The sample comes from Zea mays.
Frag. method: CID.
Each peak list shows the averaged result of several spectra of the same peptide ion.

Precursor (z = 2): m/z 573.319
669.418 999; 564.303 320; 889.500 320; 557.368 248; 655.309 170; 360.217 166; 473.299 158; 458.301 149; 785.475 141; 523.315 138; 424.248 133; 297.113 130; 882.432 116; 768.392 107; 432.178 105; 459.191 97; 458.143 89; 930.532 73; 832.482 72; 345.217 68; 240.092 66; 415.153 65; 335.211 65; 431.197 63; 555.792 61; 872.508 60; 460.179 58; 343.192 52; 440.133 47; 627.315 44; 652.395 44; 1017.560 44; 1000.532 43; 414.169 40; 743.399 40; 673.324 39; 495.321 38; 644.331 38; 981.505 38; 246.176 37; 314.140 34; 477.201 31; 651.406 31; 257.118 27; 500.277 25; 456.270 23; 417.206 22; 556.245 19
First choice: QQGYPVINVK (confidence 0.99)
Calculated monoisotopic mass: 1144.6241 Da
Matched intensity: 71%
Identified fragments:
  246.176 y2
  360.217 y3
  473.299 y4
  669.418 y6
  335.211 y6++
  832.482 y7
  889.500 y8
  1017.560 y9
  257.118 b2
  314.140 b3
  477.201 b4
  673.324 b6
  343.192 y3-NH3
  456.270 y4-NH3
  652.395 y6-NH3
  1000.532 y9-NH3
  240.092 b2-NH3
  297.113 b3-NH3
  459.191 b4-H2O
  460.179 b4-NH3
  556.245 b5-H2O
  655.309 b6-H2O
  768.392 b7-H2O
  882.432 b8-H2O
  981.505 b9-H2O
  564.303 prec-H2O++
  417.206 internal-GYPV
  424.248 internal-PVIN
  523.315 internal-PVINV